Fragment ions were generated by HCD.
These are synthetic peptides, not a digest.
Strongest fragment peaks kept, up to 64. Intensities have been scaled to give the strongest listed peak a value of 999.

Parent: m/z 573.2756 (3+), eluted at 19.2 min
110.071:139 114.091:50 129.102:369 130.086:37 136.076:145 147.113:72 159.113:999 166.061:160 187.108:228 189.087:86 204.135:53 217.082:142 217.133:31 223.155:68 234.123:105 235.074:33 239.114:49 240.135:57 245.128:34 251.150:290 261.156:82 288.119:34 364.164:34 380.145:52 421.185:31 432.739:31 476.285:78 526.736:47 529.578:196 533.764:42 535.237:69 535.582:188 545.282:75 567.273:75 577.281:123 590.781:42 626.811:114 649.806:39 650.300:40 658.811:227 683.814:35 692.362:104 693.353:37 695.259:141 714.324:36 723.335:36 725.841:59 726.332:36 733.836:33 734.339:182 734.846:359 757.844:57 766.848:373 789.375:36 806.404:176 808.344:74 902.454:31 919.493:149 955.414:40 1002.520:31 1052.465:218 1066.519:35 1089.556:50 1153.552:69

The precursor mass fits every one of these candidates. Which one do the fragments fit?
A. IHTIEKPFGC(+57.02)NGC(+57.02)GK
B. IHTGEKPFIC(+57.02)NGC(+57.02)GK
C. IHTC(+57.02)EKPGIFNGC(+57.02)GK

B
Matches (b and y ions) = 10 for A, 14 for B and 9 for C.

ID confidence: confident
Ions assigned: 110.071: imm(H) | 129.102: y1-H2O | 130.086: y1-NH3 | 147.113: y1 | 187.108: y2-NH3 | 204.135: y2 | 223.155: a2 | 251.150: b2 | 288.119: int TGE | 364.164: y3 | 421.185: y4 | 526.736: y9²⁺ | 535.237: int FIC(+57.02)N | 535.582: y14³⁺ | 567.273: parent-H2O³⁺ | 590.781: y10²⁺ | 683.814: y12²⁺ | 695.259: y6 | 734.339: y13²⁺ | 757.844: b13²⁺ | 808.344: y7 | 955.414: y8 | 1052.465: y9